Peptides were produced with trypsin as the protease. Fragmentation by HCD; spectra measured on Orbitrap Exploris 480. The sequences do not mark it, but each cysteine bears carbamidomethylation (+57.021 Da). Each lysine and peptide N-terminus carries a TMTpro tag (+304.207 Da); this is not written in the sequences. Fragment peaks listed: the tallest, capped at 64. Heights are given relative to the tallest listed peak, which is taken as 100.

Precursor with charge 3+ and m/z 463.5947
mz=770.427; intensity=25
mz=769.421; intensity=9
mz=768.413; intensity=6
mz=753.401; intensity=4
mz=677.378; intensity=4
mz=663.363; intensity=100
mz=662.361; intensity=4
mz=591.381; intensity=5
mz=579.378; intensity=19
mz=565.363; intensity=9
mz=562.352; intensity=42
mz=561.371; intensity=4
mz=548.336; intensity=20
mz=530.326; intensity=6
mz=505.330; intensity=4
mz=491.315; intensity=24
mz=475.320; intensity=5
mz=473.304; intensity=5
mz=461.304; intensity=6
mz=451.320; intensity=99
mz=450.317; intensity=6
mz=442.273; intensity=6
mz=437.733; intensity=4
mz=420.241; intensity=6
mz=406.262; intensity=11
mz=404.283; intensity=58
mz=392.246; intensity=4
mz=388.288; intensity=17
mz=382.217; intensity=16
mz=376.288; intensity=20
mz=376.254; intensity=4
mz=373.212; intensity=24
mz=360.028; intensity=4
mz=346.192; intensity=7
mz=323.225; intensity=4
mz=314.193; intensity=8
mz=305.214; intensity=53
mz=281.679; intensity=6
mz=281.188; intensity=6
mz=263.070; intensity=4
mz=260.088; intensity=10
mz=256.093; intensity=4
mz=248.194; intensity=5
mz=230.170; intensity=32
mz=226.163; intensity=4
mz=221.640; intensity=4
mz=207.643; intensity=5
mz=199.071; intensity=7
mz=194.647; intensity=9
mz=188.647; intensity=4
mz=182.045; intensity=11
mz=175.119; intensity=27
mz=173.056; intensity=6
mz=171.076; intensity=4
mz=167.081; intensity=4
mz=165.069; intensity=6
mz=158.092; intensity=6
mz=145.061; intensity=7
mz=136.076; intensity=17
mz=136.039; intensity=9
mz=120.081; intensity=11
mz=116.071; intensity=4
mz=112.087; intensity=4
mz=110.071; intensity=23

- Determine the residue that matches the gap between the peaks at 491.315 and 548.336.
  Between the peaks lies a gap of 57.021, matching glycine (G), for which the residue mass is 57.021.

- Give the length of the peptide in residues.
  The peptide is 7 residues long.

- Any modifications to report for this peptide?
  Yes, the following: oxidation on M5.

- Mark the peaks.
  663.363 is b4, 451.320 is y1, 404.283 is b1, 305.214 is tag ion, 562.352 is y2-17, 491.315 is b2, 376.288 is a1, 548.336 is b3, 579.378 is y2, 260.088 is internal SGD, 145.061 is internal SG, 281.679 is y2-17^2+, 530.326 is b3-18, 173.056 is internal GD, 473.304 is b2-18, 561.371 is y2-18, 226.163 is y1^2+, 263.070 is internal DM(ox)

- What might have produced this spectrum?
  VSGDM(ox)QK
Confidence in the match: 0.99

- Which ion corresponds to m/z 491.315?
  Identity of m/z 491.315: b2 - the first 2 residues (VS), charge 1+.

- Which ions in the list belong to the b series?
  b1, b2, b3 and b4.